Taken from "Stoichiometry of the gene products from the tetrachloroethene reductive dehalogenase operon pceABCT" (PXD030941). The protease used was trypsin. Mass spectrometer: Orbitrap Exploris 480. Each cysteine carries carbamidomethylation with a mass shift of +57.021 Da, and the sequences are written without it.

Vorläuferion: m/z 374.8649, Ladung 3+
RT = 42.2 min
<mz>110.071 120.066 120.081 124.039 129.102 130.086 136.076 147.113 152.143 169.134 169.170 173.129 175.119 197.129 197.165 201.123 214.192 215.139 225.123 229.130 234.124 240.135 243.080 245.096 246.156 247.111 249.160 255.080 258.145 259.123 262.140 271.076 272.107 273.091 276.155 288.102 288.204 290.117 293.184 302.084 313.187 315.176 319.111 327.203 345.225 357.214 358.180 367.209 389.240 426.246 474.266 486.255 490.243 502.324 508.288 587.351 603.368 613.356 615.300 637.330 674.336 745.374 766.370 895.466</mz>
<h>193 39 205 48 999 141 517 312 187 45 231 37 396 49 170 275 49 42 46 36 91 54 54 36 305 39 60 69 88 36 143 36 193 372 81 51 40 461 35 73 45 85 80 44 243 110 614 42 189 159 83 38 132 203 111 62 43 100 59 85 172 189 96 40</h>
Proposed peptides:
- DIKEEYVAR (prob. 99%)
Mods: none | Formula: C49H79N13O17 | Theoretical neutral mass: 1121.5717 Da | Intensity explained: 24% | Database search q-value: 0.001 | Measured neutral mass: 1121.573 Da | Termini: one end was not made by the enzyme
Fragment matches: Y immonium (136.076), y1 (175.119), y2 (246.156), a2 (201.123), y3 (345.225), y4 (508.288), b3 (357.214), y6 (766.370), y5 (637.330), b5 (615.300), b4 (486.255), y2-NH3 (229.130)